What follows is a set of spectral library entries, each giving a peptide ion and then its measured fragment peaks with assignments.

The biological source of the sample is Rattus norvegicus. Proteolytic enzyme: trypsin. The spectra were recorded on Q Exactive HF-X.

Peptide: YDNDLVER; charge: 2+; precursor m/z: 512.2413
- 201.120 (5)
- 207.110 (13)
- 217.080 (32)
- 226.120 (5)
- 229.120 (5) (int(DL))
- 230.080 (16)
- 233.090 (46)
- 234.090 (5)
- 245.070 (8)
- 246.180 (6)
- 251.100 (46) (a2)
- 269.120 (6)
- 279.100 (34) (b2)
- 287.130 (10) (y2-17)
- 288.200 (13)
- 300.190 (7)
- 302.130 (6)
- 304.160 (24) (y2)
- 316.150 (7)
- 343.160 (12) (int(NDL))
- 345.100 (12)
- 385.170 (7)
- 385.220 (4) (y3-18)
- 386.200 (4) (y3-17)
- 403.230 (55) (y3)
- 413.160 (6)
- 458.180 (4)
- 491.140 (6) (b4-17)
- 508.170 (4) (b4)
- 516.310 (73) (y4)
- 631.340 (30) (y5)
- 728.360 (14) (y6-17)
- 734.320 (4)
- 745.380 (100) (y6)
- 747.380 (5)
- 842.390 (5) (y7-18)
- 843.390 (30) (y7-17)
- 844.380 (7)
- 860.410 (90) (y7)
- 871.370 (8)
Match confidence: very high

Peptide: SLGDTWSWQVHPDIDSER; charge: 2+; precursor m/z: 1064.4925
- 201.120 (5) (b2)
- 274.110 (4)
- 288.130 (4)
- 373.170 (5) (b4)
- 391.190 (36) (y3)
- 392.200 (5)
- 402.180 (4)
- 456.210 (6) (b5-18)
- 474.220 (7) (b5)
- 506.220 (10) (y4)
- 619.300 (29) (y5)
- 632.310 (4)
- 642.290 (7) (b6-18)
- 660.300 (4) (b6)
- 711.310 (4)
- 729.320 (6) (b7-18)
- 734.330 (8) (y6)
- 734.850 (5) (y12^2)
- 827.880 (5) (y13^2)
- 831.380 (100) (y7)
- 878.410 (7) (y14^2)
- 950.430 (5) (y8-18)
- 951.420 (4) (y8-17)
- 964.930 (4)
- 968.440 (64) (y8)
- 1043.460 (4) (b9-18)
- 1055.470 (4) (p-18^2)
- 1055.980 (6) (p-17^2)
- 1061.460 (4) (b9)
- 1067.510 (25) (y9)
- 1142.520 (4) (b10-18)
- 1160.530 (5) (b10)
- 1178.540 (8) (y10-17)
- 1195.570 (17) (y10)
- 1269.590 (4) (a11)
- 1284.710 (5)
- 1297.600 (13) (b11)
- 1381.650 (16) (y11)
- 1468.680 (22) (y12)
- 1654.750 (5) (y13)
Match confidence: very high

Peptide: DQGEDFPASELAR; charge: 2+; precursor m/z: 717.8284
- 201.120 (5)
- 204.130 (5)
- 213.160 (5)
- 216.100 (5) (a2)
- 226.080 (7) (b2-18)
- 227.070 (14) (b2-17)
- 227.100 (7)
- 244.090 (36) (b2)
- 272.170 (8)
- 282.150 (5)
- 284.090 (5) (b3-17)
- 301.110 (16) (b3)
- 302.100 (8) (int(GED))
- 302.180 (5)
- 359.240 (9) (y3)
- 366.130 (5)
- 395.120 (6)
- 413.130 (8) (b4-17)
- 476.220 (4)
- 510.140 (10)
- 575.310 (7) (y5)
- 646.350 (9) (y6)
- 708.840 (5)
- 709.320 (8) (p-17^2)
- 726.380 (5) (y7-17)
- 733.350 (6)
- 743.400 (100) (y7)
- 845.450 (6)
- 847.430 (5)
- 883.390 (7)
- 890.470 (38) (y8)
- 934.470 (8)
- 956.520 (15)
- 957.510 (5)
- 1005.500 (37) (y9)
- 1007.500 (5)
- 1134.550 (10) (y10)
- 1191.560 (46) (y11)
- 1208.560 (6)
- 1221.580 (12)
Match confidence: very high

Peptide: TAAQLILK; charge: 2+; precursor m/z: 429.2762
- 200.100 (26)
- 209.090 (10)
- 210.090 (4)
- 227.170 (8)
- 242.150 (4)
- 260.200 (18) (y2)
- 262.140 (6)
- 271.140 (7)
- 274.190 (10)
- 275.190 (5)
- 313.190 (39)
- 324.990 (4)
- 338.130 (8)
- 339.140 (6)
- 341.020 (8)
- 343.000 (4)
- 355.230 (6)
- 359.030 (100)
- 373.280 (10) (y3)
- 384.220 (7)
- 387.270 (12)
- 398.280 (5)
- 411.300 (5)
- 412.230 (17)
- 426.270 (15)
- 486.360 (9) (y4)
- 497.310 (5)
- 501.360 (7)
- 514.370 (5)
- 585.400 (5)
- 597.400 (6) (y5-17)
- 612.390 (7)
- 614.420 (6) (y5)
- 629.380 (6)
- 630.400 (11)
- 685.460 (35) (y6)
- 700.430 (4)
- 756.500 (10) (y7)
- 757.470 (5)
- 759.400 (11)
Match confidence: very high